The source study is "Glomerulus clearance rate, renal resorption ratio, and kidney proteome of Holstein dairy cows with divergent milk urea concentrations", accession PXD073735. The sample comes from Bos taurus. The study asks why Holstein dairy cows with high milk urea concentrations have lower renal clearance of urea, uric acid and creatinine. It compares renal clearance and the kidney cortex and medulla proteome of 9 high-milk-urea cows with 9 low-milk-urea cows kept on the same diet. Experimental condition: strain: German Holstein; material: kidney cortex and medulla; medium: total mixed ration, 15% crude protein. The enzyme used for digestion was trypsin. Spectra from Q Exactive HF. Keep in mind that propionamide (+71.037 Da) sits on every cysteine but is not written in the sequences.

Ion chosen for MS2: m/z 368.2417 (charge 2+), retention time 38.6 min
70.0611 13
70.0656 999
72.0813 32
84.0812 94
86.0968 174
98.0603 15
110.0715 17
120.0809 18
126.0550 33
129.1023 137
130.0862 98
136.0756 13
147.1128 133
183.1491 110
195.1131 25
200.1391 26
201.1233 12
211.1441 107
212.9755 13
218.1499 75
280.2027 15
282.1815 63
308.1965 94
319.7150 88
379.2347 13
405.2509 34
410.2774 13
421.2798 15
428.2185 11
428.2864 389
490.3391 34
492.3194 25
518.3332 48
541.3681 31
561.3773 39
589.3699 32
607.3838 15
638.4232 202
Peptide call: PPIPLAK (0.99)
Mods: none
Theoretical neutral mass: 734.4691 Da
Share of listed intensity explained: 94%
Bonds covered: 6 of 6
Observed mass: 734.469 Da
Cleavage: one end was not made by the enzyme
Annotation: 70.0656 (imm(P)); 428.2864 (y4); 638.4232 (y6); 86.0968 (imm(L/I)); 129.1023 (y1-H2O); 147.1128 (y1); 183.1491 (internal PI-CO); 211.1441 (internal PI); 130.0862 (y1-NH3); 308.1965 (b3); 84.0812 (imm(K-NH3)); 319.7150 (y6 2+); 218.1499 (y2); 282.1815 (internal PLA); 518.3332 (b5); 561.3773 (a6); 490.3391 (a5); 405.2509 (b4); 589.3699 (b6); 541.3681 (y5); 200.1391 (y2-H2O); 492.3194 (internal PIPLA); 195.1131 (b2); 421.2798 (internal PIPL); 280.2027 (a3); 410.2774 (y4-H2O); 201.1233 (y2-NH3)